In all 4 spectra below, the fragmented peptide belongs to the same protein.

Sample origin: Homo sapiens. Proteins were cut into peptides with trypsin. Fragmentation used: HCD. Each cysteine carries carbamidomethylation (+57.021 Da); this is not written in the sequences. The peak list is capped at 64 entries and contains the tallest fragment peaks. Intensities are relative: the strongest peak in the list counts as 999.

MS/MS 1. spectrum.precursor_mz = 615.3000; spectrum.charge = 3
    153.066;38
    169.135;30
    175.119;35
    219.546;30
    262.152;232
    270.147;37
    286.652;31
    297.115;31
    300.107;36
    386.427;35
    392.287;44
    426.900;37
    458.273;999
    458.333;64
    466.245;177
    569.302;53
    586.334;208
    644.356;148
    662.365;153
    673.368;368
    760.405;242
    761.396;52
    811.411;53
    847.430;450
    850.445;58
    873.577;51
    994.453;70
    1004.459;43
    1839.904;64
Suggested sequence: LNHTPVSTM[Oxidation]SSSQPVSR, very likely, 90%
Fragment assignments: y1 (175.119) | y2 (262.152) | y4 (458.273) | b4 (466.245) | y5-17 (569.302) | y5 (586.334) | b6-18 (644.356) | b6 (662.365) | y6 (673.368) | y7 (760.405) | y8 (847.430) | b8 (850.445)

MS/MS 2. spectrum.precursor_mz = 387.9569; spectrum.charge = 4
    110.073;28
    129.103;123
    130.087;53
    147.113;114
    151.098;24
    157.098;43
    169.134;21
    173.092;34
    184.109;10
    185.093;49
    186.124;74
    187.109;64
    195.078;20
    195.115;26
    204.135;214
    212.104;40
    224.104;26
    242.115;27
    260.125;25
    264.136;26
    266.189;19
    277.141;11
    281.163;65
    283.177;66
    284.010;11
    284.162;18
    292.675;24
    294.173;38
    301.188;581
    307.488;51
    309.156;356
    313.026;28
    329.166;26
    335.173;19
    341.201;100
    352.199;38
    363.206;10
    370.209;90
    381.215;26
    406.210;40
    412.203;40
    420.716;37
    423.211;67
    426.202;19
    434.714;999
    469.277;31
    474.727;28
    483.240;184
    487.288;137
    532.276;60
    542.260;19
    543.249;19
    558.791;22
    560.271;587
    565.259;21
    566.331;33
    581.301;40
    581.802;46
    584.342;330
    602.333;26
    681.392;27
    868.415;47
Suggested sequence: RHEHPPNPPVSPGK, near certain, 99%
Fragment assignments: immonium H (110.073) | y1-18 (129.103) | y1-17 (130.087) | y1 (147.113) | y3(2+) (151.098) | internal SP-28 (157.098) | internal PN-28 (184.109) | internal SP (185.093) | y2-18 (186.124) | y2-17 (187.109) | internal PP (195.115) | y2 (204.135) | internal PN (212.104) | internal SPG-18 (224.104) | internal SPG (242.115) | b2-17 (277.141) | y3-18 (283.177) | y3-17 (284.162) | y6(2+) (292.675) | y3 (301.188) | internal PPN (309.156) | b5(2+) (329.166) | y7(2+) (341.201) | y4-18 (370.209) | internal PPVS (381.215) | internal PPNP (406.210) | b3 (423.211) | b7-17(2+) (426.202) | b7(2+) (434.714) | y5-18 (469.277) | b8-17(2+) (474.727) | b8(2+) (483.240) | y5 (487.288) | a4 (532.276) | b4-18 (542.260) | b4-17 (543.249) | b4 (560.271) | y6-18 (566.331) | b10(2+) (581.301) | b10(2+)+i (581.802) | y6 (584.342) | internal PPNPPV (602.333) | y7 (681.392) | b7 (868.415)

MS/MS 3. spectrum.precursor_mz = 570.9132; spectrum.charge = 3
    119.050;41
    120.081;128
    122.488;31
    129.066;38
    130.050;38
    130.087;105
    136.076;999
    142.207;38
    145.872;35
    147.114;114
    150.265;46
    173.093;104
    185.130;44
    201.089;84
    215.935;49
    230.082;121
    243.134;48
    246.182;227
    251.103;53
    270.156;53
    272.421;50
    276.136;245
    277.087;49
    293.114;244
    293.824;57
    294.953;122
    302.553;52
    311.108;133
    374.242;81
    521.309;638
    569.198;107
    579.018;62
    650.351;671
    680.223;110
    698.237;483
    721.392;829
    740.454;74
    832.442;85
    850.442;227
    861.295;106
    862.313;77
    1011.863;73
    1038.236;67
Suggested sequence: YM[Oxidation]EEEYEAEFQVK, near certain, 99%
Fragment assignments: immonium F (120.081) | y1-17 (130.087) | immonium Y (136.076) | y1 (147.114) | internal EA-28 (173.093) | internal EA (201.089) | y2 (246.182) | internal FQ (276.136) | internal M[Oxidation]E (277.087) | internal EY (293.114) | b2 (311.108) | y3 (374.242) | y4 (521.309) | b4 (569.198) | y5 (650.351) | b5-18 (680.223) | b5 (698.237) | y6 (721.392) | y7 (850.442) | b6 (861.295)

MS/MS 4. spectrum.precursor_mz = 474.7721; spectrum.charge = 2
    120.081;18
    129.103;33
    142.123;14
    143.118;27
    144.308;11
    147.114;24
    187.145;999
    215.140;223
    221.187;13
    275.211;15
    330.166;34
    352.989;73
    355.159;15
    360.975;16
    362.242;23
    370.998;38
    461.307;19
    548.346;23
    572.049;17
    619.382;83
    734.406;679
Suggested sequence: TIDASVSKK, near certain, 99%
Fragment assignments: y1-18 (129.103) | y1 (147.114) | a2 (187.145) | b2 (215.140) | y2 (275.211) | b3 (330.166) | y3 (362.242) | y4 (461.307) | y5 (548.346) | y6 (619.382) | y7 (734.406)

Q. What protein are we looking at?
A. Activating transcription factor 7-interacting protein 1 (ATF7IP, Q6VMQ6).

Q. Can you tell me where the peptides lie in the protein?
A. YMEEEYEAEFQVK (572-584), RHEHPPNPPVSPGK (663-676), TIDASVSKK (939-947), LNHTPVSTMSSSQPVSR (985-1001).

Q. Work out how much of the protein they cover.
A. In residues: 53 of 1270, or 4%.